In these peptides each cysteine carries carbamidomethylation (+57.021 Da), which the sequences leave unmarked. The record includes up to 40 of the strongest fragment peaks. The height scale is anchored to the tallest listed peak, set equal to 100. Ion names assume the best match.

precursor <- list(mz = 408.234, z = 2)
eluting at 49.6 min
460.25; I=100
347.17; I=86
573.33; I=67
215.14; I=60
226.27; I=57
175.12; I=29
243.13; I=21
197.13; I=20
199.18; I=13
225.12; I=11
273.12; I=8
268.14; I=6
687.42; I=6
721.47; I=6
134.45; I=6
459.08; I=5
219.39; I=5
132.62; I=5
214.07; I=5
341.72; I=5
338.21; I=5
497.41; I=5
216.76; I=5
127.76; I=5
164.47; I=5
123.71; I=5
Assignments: no ion series assigned
Assignment: unidentified

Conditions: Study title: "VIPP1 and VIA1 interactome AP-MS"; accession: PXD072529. The study's record names Synechocystis sp. PCC 6803 and Chlamydomonas reinhardtii. Sample conditions: extract: co-immunoprecipitation eluate, in-gel trypsin digest. The proteins underwent trypsin digestion. Tandem mass spectra were obtained by HCD.